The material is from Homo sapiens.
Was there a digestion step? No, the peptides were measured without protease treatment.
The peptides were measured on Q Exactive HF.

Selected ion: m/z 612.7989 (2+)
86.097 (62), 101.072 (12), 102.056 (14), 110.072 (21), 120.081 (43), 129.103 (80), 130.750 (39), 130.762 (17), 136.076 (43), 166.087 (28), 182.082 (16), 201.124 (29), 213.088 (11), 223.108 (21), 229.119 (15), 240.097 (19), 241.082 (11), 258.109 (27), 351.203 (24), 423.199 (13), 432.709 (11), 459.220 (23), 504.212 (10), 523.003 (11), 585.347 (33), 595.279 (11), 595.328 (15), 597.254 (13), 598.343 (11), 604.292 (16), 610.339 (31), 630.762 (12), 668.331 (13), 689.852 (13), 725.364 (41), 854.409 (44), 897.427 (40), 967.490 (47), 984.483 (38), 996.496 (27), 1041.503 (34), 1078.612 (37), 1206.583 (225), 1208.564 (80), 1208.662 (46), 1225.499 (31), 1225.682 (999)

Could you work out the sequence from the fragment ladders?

Precursor: m/z 612.7989; charge: 2+; neutral mass: 1223.583 Da.

Beginning at water plus a proton (19.018), read the y ions from the C-terminus:
y1 166.087: +147.069 = F
y2 223.108: +57.021 = G
y3 351.203: +128.095 = K
y5 610.339: +259.136 = a gap that fits K + M (order open)
y6 725.364: +115.025 = D
y7 854.409: +129.045 = E
y8 967.490: +113.081 = L/I
Subtracting the last y ion from MH+: 257.10 = a gap that fits A + W, or E + Q (order open)

Partial sequence: {257.10}LED{259.136}KGF. L is written for L/I.

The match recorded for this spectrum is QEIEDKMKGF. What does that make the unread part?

257.10 Da is QE, whose residues add up to 257.101.
259.136 Da is KM, whose residues add up to 259.135.
Whole peptide: calculated 1223.586 Da, measured 1223.583.

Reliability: secure, 99%
Matched peaks:
86.097	L/I immonium
101.072	a1
102.056	E immonium
120.081	F immonium
166.087	y1
223.108	y2
240.097	b2-H2O
241.082	b2-NH3
258.109	b2
351.203	y3
504.212	internal EDKM
597.254	b5-H2O
604.292	precursor-NH3^2+
610.339	y5
725.364	y6
854.409	y7
967.490	y8
984.483	b8-H2O
1041.503	b9-H2O